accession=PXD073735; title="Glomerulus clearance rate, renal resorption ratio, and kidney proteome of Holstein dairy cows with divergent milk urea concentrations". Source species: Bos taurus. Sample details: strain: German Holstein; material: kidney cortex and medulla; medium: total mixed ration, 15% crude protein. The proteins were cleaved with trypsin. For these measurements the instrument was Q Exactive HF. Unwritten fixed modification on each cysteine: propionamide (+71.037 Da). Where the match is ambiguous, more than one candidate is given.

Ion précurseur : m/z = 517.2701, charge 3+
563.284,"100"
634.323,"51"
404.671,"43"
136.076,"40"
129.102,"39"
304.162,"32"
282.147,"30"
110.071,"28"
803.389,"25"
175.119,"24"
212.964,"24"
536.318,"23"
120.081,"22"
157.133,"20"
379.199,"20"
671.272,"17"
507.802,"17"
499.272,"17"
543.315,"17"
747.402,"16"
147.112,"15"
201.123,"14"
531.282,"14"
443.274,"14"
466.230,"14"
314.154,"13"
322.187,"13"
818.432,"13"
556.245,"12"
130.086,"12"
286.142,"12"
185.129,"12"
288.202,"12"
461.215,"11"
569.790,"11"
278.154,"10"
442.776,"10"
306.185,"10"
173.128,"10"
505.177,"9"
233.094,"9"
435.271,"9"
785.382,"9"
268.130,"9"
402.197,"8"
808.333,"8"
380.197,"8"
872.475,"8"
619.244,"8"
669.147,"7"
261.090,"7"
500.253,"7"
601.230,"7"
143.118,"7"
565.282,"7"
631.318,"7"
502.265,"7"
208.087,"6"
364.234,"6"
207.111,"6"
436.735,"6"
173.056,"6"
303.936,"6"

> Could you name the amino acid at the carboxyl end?
It is lysine (K).

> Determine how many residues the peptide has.
Residues: 14.

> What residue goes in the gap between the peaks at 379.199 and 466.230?
The spacing of 87.031 matches serine (S), whose residue mass is 87.032.

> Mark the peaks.
mz,ion
147.112,y1+
278.154,y2+
379.199,y3+
466.230,y4+
563.284,y5+
282.147,y5++
634.323,y6+
747.402,y7+
818.432,y8+
261.090,b2+
631.318,b5+
803.389,b7+
402.197,b7++
129.102,y1-H2O+
130.086,y1-NH3+
785.382,b7-H2O+
233.094,a2+

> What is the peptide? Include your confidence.
- MQ(deam)KEITALAPSTMK [very likely]

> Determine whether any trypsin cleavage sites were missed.
1: after K3.

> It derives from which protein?
Actin, cytoplasmic 2 (ACTG1, P63258), residues 313 to 326; the same sequence is also encoded elsewhere (other genes: 5).

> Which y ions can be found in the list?
y1, y2, y3, y4, y5, y6, y7 and y8.

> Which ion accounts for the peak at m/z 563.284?
m/z 563.284 is labelled y5+, which refers to the last 5 residues (PSTMK), charge 1+.